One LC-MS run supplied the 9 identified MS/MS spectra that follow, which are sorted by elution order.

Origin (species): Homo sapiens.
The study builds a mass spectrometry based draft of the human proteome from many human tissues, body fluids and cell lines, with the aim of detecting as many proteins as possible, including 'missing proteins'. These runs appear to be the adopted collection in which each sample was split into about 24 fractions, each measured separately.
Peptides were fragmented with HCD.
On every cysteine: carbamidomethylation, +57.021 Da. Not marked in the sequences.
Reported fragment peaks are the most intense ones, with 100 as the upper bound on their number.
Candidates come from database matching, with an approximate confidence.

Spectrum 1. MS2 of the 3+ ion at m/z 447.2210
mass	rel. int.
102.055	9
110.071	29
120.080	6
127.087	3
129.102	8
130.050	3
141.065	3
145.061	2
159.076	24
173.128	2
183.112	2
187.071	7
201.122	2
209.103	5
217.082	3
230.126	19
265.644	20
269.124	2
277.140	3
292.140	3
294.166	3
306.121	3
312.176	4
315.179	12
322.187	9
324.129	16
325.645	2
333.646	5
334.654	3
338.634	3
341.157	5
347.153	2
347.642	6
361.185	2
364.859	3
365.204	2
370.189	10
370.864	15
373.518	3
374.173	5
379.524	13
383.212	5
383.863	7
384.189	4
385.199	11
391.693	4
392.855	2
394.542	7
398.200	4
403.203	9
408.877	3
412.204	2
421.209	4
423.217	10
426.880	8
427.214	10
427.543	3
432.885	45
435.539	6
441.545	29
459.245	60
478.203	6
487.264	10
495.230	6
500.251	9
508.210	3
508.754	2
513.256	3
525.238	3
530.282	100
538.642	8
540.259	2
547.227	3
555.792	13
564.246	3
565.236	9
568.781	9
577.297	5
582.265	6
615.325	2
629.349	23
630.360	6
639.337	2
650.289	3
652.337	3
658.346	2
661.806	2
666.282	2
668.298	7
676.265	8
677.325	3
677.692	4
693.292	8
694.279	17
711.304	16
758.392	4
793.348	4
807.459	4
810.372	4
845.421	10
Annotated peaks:
ion	m/z
y2 +RF	322.187
y3 +H	459.245
y3^2	230.126
y4 +A	530.282
y4^2	265.644
y5 +V	629.349
y5^2	315.179
y6 +E	758.392
y7 +S	845.421
y7^2	423.217
y8^2 +K	487.264
y9^2 +H	555.792
y9^3	370.864
y10^3 +A	394.542
b4	495.230
b5 +S	582.265
b6 +E	711.304
b7 +V	810.372
y4-NH3	513.256
b4-NH3	478.203
b5-H2O	564.246
b5-NH3	565.236
b6-H2O	693.292
b6-NH3	694.279
b6-H2O^2	347.153
b6-NH3^2	347.642
b7-NH3	793.348
precursor-NH3^3	441.545
int(AH)	209.103
int(SE)	217.082
int(HR)	294.166
int(AHR)	365.204
imm. E	102.055
imm. H	110.071
imm. F	120.080
Leading candidate: (carb)-DAHKSEVAHRF (0.98)

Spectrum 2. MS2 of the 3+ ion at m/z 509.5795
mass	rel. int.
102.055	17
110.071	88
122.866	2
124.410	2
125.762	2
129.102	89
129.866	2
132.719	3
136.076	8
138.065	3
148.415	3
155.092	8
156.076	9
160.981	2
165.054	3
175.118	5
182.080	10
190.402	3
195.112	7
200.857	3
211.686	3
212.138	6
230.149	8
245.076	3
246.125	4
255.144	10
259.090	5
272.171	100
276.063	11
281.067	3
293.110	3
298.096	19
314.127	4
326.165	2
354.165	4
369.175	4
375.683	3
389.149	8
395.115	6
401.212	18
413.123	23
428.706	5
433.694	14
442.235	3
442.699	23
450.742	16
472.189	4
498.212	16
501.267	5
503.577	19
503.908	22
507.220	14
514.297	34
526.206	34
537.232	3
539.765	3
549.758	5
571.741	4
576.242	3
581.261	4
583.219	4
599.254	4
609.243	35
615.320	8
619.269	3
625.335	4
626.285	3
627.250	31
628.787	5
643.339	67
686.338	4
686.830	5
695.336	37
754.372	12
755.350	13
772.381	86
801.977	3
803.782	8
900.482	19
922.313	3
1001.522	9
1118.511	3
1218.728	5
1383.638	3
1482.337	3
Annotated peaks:
ion	m/z
y1 +R	175.118
y2 +P	272.171
y3 +E	401.212
y4 +L	514.297
y5 +E	643.339
y6 +E	772.381
y7 +K	900.482
y7^2	450.742
y8 +T	1001.522
y8^2	501.267
y10^2 +DL	615.320
y11^2 +C	695.336
b2 +HC	298.096
b3 +D	413.123
b4 +L	526.206
b5 +T	627.250
b5^2	314.127
b6 +K	755.350
b7^2 +E	442.699
b8^2 +E	507.220
y2-NH3	255.144
y6-H2O	754.372
b3-H2O	395.115
b5-H2O	609.243
b6-H2O^2	369.175
b7-H2O^2	433.694
b8-H2O^2	498.212
precursor-H2O^3	503.577
precursor-NH3^3	503.908
int(TK-H2O)	212.138
int(TK)	230.149
int(EE)	259.090
int(CD)	276.063
int(CDL)	389.149
imm. E	102.055
imm. H	110.071
Leading candidate: HCDLTKEELEPR (0.99)

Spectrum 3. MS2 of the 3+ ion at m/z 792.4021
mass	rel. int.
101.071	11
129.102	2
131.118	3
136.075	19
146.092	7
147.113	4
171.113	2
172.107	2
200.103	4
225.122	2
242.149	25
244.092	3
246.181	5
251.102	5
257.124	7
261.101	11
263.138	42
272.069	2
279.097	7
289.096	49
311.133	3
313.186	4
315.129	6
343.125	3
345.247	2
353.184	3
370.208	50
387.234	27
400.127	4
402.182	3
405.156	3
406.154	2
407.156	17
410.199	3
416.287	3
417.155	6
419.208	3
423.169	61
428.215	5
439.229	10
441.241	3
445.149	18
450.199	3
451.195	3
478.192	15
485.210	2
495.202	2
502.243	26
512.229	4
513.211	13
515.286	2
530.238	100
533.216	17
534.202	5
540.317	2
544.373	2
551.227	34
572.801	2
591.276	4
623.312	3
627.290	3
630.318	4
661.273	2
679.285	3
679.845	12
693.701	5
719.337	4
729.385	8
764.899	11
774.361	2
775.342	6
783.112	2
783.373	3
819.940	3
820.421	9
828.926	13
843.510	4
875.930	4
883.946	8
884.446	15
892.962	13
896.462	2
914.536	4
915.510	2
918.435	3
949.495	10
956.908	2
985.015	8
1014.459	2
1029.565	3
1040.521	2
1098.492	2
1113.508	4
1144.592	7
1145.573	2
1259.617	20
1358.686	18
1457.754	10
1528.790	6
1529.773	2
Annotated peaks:
ion	m/z
y1 +K	147.113
y2 +V	246.181
y3 +V	345.247
y4 +A	416.287
y5 +K	544.373
y8 +NNA	843.510
y9 +A	914.536
y10 +D	1029.565
y10^2	515.286
y11 +D	1144.592
y11^2	572.801
y12 +D	1259.617
y12^2	630.318
y13 +V	1358.686
y13^2	679.845
y14 +V	1457.754
y14^2	729.385
y15 +A	1528.790
y15^2	764.899
y16^2 +Q	828.926
y17^2 +Q	892.962
y18^2 +L	949.495
y19^2 +A	985.015
b2 +YD	279.097
b3 +Q	407.156
b4 +A	478.192
b5 +L	591.276
b6 +Q	719.337
b8 +QA	918.435
y1-H2O	129.102
y16-NH3^2	820.421
y17-H2O^2	883.946
y17-NH3^2	884.446
y20-NH3^2	1040.521
a2	251.102
a4	450.199
int(QAL)	313.186
int(DQA)	315.129
int(LQQ)	370.208
int(DQAL)	428.215
int(QALQ)	441.241
imm. Q	101.071
imm. Y	136.075
Leading candidate: YDQALQQAVVDDDANNAKAVVK (0.99)

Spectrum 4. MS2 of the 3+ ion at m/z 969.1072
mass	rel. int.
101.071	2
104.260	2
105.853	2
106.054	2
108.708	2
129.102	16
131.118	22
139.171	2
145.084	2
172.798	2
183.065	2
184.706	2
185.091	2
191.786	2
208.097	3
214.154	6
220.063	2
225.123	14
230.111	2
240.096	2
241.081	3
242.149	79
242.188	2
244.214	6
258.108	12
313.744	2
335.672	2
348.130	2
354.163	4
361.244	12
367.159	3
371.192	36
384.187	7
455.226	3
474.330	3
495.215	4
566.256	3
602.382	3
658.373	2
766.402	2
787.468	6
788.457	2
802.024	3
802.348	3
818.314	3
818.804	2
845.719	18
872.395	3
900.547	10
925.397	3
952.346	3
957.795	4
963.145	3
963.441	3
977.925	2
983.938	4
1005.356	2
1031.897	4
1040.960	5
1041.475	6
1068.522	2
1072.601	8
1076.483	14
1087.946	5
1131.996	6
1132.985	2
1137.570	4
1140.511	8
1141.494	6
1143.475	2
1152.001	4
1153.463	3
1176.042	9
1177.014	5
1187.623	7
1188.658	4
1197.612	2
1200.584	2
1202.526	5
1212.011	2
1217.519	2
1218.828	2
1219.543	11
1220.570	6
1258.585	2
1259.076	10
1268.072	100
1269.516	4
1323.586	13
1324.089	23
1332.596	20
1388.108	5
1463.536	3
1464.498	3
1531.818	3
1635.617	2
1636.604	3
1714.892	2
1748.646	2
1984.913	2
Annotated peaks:
ion	m/z
y3 +KTL	361.244
y4 +I	474.330
y5 +Q	602.382
y7 +GQ	787.468
y8 +I	900.547
y10 +GD	1072.601
y11 +N(deam)	1187.623
y12^2 +K	658.373
y14 +SE	1531.818
y14^2	766.402
y17^2 +CCD	983.938
y18^2 +N	1040.960
y19^2 +A	1076.483
y20^2 +Q	1140.511
y21^2 +A	1176.042
y22^2 +S	1219.543
y23^2 +P	1268.072
y23^3	845.719
y24^2 +E	1332.596
b2 +LQ	242.149
b3 +E	371.192
y20-NH3^2	1131.996
y23-H2O^2	1259.076
y24-H2O^2	1323.586
y24-NH3^2	1324.089
y25-NH3^2	1388.108
b2-NH3	225.123
b3-NH3	354.163
b21-H2O^2	1143.475
a2	214.154
precursor-NH3^3	963.441
int(PS)	185.091
int(QE-CO)	230.111
int(QE-H2O)	240.096
int(QE)	258.108
int(PSAQ)	384.187
int(PSAQA)	455.226
imm. Q	101.071
Leading candidate: LQEPSAQANCCDSEKN(deam)GDIGQQIKTL (0.90)

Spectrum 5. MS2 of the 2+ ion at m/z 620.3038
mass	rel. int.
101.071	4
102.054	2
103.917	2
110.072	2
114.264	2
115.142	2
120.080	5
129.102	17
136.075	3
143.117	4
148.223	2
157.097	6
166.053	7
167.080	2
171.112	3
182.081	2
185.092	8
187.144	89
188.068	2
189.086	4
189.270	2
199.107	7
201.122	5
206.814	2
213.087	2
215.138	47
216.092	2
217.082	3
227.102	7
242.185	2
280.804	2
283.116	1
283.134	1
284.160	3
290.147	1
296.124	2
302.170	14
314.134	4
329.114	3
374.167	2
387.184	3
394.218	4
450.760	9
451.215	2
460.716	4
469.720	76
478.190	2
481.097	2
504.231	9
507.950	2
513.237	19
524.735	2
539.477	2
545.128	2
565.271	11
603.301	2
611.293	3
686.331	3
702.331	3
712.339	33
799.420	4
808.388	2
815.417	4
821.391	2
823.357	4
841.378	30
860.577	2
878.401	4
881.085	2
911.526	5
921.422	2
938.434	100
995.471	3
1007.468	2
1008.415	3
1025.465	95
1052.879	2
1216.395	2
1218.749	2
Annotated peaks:
ion	m/z
y4	565.271
y5 +F	712.339
y6 +E	841.378
y7 +P	938.434
y7^2	469.720
y8 +S	1025.465
y8^2	513.237
b2 +TL	215.138
b3 +S	302.170
y7-H2O^2	460.716
y8-H2O^2	504.231
b3-H2O	284.160
a2	187.144
precursor-H2O^2	611.293
int(SP-CO)	157.097
int(SP-H2O)	167.080
int(SP)	185.092
int(PE-CO)	199.107
int(LS)	201.122
int(PE)	227.102
int(SPE-H2O)	296.124
int(SPE)	314.134
imm. E	102.054
imm. F	120.080
Leading candidate: TLSPEFNERF (0.99)

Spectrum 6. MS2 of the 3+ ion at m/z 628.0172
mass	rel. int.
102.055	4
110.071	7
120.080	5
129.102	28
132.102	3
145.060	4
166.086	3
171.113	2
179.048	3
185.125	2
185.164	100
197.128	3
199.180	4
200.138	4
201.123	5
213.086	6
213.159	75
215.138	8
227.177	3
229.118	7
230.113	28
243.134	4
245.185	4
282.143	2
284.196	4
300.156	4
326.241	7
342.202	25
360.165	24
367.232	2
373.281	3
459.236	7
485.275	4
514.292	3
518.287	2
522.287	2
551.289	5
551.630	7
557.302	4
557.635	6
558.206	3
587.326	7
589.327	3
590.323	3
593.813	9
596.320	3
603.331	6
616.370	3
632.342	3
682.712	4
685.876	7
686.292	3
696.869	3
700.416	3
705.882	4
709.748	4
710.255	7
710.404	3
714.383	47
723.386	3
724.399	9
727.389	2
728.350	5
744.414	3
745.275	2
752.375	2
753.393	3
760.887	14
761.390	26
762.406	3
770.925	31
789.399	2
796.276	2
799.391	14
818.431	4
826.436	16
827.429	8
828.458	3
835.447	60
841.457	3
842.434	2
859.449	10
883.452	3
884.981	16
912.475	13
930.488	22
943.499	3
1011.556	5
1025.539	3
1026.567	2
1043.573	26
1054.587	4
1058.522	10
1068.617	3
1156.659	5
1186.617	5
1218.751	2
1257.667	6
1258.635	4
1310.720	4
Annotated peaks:
ion	m/z
y1 +F	166.086
y3 +HG	360.165
y4 +V	459.236
y5 +K	587.326
y6 +L	700.416
y8 +DQ	943.499
y9 +D	1058.522
y10 +K	1186.617
y10^2	593.813
y11 +A	1257.667
y12^2 +L	685.876
y13^2 +G	714.383
y14^2 +I	770.925
y15^2 +E	835.447
y15^3	557.302
y16^2 +V	884.981
y16^3	590.323
b2 +LV	213.159
b3 +E	342.202
y14-NH3^2	762.406
y15-H2O^2	826.436
a2	185.164
int(IG)	171.113
int(AK)	200.138
int(VE-CO)	201.123
int(EI-CO)	215.138
int(VE)	229.118
int(EI)	243.134
int(EIG-H2O)	282.143
int(IGL)	284.196
int(EIG)	300.156
imm. E	102.055
imm. H	110.071
imm. F	120.080
y15^3 M+1	557.635
Leading candidate: LVEIGLAKDDQLKVHGF (0.99)

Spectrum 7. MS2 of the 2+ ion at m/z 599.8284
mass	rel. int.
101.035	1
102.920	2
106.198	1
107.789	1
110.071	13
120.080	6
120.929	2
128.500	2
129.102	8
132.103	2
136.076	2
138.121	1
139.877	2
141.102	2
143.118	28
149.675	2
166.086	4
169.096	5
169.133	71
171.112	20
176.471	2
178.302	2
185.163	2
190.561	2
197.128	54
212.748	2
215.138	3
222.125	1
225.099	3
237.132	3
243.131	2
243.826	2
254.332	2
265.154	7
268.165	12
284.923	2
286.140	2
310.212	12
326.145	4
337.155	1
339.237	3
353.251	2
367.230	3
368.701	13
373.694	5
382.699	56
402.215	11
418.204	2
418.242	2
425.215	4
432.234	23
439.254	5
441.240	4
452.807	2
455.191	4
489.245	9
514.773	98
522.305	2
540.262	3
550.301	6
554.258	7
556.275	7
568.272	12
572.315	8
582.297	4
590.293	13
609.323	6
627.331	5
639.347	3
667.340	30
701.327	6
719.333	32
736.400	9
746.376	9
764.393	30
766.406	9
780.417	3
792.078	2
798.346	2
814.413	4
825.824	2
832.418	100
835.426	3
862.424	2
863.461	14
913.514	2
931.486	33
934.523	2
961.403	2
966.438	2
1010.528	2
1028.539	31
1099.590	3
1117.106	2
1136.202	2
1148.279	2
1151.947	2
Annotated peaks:
ion	m/z
y1 +F	166.086
y2 +V	265.154
y3 +H	402.215
y4 +S	489.245
y5 +T	590.293
y6 +E	719.333
y7 +L	832.418
y8 +V	931.486
y9 +P	1028.539
y9^2	514.773
b2 +VA	171.112
b3 +P	268.165
b4 +V	367.230
y6-H2O	701.327
y7-H2O	814.413
y9-H2O	1010.528
a2	143.118
a4	339.237
int(AP-CO)	141.102
int(AP)	169.096
int(PV-CO)	169.133
int(PV)	197.128
int(SH)	225.099
int(HV)	237.132
int(PVL)	310.212
int(TSH)	326.145
int(TSHV)	425.215
int(PVLE)	439.254
int(PVLETS)	627.331
imm. H	110.071
imm. F	120.080
Leading candidate: VAPVLETSHVF (0.99)

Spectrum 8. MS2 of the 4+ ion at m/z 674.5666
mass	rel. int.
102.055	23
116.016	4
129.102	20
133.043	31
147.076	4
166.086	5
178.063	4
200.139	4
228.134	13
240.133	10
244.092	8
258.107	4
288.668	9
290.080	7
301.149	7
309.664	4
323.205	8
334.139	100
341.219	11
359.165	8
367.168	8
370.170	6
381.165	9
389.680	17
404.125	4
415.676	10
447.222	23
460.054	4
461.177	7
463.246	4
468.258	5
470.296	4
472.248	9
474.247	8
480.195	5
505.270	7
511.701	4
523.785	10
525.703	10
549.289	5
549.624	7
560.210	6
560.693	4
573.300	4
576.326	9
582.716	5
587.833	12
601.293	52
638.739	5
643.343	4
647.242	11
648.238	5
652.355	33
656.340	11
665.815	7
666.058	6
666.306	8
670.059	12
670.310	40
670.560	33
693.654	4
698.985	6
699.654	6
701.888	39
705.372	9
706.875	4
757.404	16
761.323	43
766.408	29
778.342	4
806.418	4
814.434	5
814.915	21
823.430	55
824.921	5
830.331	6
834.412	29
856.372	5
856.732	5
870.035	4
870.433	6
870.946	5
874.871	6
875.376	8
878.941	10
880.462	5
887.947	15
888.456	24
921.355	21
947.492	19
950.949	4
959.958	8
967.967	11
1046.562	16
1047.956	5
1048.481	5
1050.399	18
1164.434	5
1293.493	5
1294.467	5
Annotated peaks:
ion	m/z
y3 +RCK	463.246
y4 +I	576.326
y4^2	288.668
y5 +E	705.372
y6 +E	834.412
y7 +I	947.492
y7^2	474.247
y8 +V	1046.562
y8^2	523.785
y9^2 +K	587.833
y10^2 +E	652.355
y11^2 +V	701.888
y11^3	468.258
y12^2 +E	766.408
y13^2 +N	823.430
y13^3	549.289
y14^2 +E	887.947
y15^2 +C	967.967
y16^3 +C	698.985
b3 +SDR	359.165
b4 +L	472.248
b5 +E	601.293
b5^2	301.149
b6 +C	761.323
b6^2	381.165
b7 +C	921.355
b7^2	461.177
b8 +E	1050.399
b8^2	525.703
b9 +N	1164.434
b9^2	582.716
b10 +E	1293.493
b10^2	647.242
b14^2	874.871
y1-H2O	129.102
y10-H2O^2	643.343
y12-H2O^2	757.404
y13-H2O^2	814.434
y13-NH3^2	814.915
y14-H2O^2	878.941
b10-NH3^2	638.739
a5	573.300
precursor-H2O^4	670.059
precursor-NH3^4	670.310
int(EN)	244.092
int(EC)	290.080
int(CEN)	404.125
int(EKVI)	470.296
imm. E	102.055
imm. C(cam)	133.043
y13^3 M+1	549.624
precursor-NH3^4 M+1	670.560
b14^2 M+1	875.376
y14^2 M+1	888.456
Leading candidate: SDRLECCENEVEKVIEEIRCK (0.99)

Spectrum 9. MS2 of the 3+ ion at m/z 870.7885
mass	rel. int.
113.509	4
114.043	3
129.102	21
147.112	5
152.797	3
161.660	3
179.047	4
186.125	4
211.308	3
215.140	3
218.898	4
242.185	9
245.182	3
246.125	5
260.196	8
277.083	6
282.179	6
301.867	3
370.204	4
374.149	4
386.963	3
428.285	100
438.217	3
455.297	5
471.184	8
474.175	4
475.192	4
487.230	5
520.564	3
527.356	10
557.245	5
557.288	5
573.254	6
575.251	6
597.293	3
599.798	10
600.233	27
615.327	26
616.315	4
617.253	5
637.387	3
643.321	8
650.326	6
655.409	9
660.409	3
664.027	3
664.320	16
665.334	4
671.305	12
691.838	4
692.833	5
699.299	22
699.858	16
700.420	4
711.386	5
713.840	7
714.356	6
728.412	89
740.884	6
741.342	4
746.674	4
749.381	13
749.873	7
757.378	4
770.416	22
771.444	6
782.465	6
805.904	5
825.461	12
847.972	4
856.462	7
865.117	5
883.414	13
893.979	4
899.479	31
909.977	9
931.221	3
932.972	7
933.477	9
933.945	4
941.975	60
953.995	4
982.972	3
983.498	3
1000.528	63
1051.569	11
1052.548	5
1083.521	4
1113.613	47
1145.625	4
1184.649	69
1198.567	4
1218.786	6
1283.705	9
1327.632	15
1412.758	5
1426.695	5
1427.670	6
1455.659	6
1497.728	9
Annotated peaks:
ion	m/z
y1 +K	147.112
y2 +L	260.196
y4 +PA	428.285
y5 +V	527.356
y6 +Q	655.409
y8 +ED	899.479
y9 +T	1000.528
y10 +L	1113.613
y11 +A	1184.649
y12 +V	1283.705
y13 +E	1412.758
y17^2	941.975
b2 +IK	242.185
b4 +NV	455.297
b5 +C	615.327
b6 +L	728.412
b7 +P	825.461
b10^2 +PEM(ox)	599.798
b11 +E	1327.632
b11^2	664.320
b12 +V	1426.695
b13 +A	1497.728
y1-H2O	129.102
y9-NH3	983.498
y17-CH4SO^2	909.977
y17-H2O^2	932.972
b6-NH3	711.386
b19-NH3^2	1083.521
a6	700.420
precursor-NH3^3	865.117
int(LT)	215.140
int(EM(ox))	277.083
int(PAL)	282.179
int(NVC)	374.149
int(NVCL)	487.230
int(PPEM(ox)E)	600.233
int(PPEM(ox)EV)	699.299
y17-H2O^2 M+1	933.477
Leading candidate: IKNVCLPPEM(ox)EVALTEDQVPALK (0.99)